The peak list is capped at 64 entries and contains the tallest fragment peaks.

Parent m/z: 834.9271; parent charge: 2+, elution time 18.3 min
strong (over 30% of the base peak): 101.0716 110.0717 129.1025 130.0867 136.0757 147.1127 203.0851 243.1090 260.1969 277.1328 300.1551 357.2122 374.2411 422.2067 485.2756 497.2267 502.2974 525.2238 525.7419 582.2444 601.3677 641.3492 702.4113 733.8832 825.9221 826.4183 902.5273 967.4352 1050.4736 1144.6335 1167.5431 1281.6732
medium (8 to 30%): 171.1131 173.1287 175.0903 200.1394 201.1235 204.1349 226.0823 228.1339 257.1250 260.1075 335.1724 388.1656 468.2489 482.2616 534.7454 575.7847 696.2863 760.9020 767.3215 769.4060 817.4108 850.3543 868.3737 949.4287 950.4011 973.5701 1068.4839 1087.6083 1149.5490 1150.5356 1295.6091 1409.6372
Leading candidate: MAGQHGNATVTVQNLK
Confidence: high, 99%
Also possible: none close
Chemical formula: C69H117N23O23S | Calculated monoisotopic mass: 1667.8413 Da | Intensity explained: 87% | Backbone bonds with an ion: 15 of 15 | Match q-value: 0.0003 | Neutral mass: 1667.840 Da | Order taken from the database: none
Fragment annotation:
y(1): 147.1127
y(2): 260.1969
y(3): 374.2411
y(4): 502.2974
y(5): 601.3677
y(6): 702.4113
y(8): 902.5273
y(9): 973.5701
y(10): 1087.6083
y(11): 1144.6335
y(12): 1281.6732
y(12)²⁺: 641.3492
y(14)²⁺: 733.8832
y(15)²⁺: 769.4060
b(2): 203.0851
b(3): 260.1075
b(4): 388.1656
b(5): 525.2238
b(6): 582.2444
b(7): 696.2863
b(8): 767.3215
b(9): 868.3737
b(10): 967.4352
b(11): 1068.4839
b(11)²⁺: 534.7454
b(12): 1167.5431
b(13): 1295.6091
b(14): 1409.6372
y(1)-H2O: 129.1025
y(1)-NH3: 130.0867
y(3)-NH3: 357.2122
y(4)-NH3: 485.2756
y(15)-NH3²⁺: 760.9020
b(9)-H2O: 850.3543
b(10)-H2O: 949.4287
b(10)-NH3: 950.4011
b(11)-H2O: 1050.4736
b(11)-H2O²⁺: 525.7419
b(12)-H2O: 1149.5490
b(12)-NH3: 1150.5356
a(2): 175.0903
a(5): 497.2267
p-H2O²⁺: 825.9221
p-NH3²⁺: 826.4183
internal TV-CO: 173.1287
internal VQ-CO: 200.1394
internal TV: 201.1235
internal VQ: 228.1339
internal QN: 243.1090
internal AGQ: 257.1250
Imm-Q: 101.0716
Imm-H: 110.0717

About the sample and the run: Enzymatic digestion was performed using trypsin. Instrument used: Q Exactive HF. Fragmentation used: HCD.